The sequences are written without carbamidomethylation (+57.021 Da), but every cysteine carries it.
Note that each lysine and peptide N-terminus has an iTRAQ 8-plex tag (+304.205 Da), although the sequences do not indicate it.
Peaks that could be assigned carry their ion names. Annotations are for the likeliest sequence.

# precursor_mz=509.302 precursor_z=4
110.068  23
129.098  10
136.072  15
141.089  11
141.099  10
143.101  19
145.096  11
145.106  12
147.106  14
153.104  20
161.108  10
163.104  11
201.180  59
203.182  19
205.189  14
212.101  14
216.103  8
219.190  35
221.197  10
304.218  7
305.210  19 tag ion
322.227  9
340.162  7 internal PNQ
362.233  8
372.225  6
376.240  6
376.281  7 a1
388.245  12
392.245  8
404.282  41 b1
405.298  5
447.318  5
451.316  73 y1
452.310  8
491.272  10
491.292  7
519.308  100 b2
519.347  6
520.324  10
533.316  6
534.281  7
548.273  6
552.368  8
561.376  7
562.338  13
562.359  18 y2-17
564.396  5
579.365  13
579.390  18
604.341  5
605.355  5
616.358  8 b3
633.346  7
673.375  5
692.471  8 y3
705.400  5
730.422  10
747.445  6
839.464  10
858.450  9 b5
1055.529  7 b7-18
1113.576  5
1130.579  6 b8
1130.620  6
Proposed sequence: VDPNQNTGIVIQK
P(correct): 0.99
Next best: none
Calculated mass: 2033.1731 Da
Matched intensity: 34%
Measured neutral mass: 2033.179 Da
Order taken from the database: N4-Q5, N6-G8, I9-V10, I11-Q12

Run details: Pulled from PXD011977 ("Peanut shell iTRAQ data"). The biological source of the sample is Arachis hypogaea. Conditions of this sample: run type: fraction series; material: shell; extract: high-pH reversed-phase peptide fraction; itraq channels: mixed treatment conditions. The digestion used trypsin. Run on TripleTOF 5600.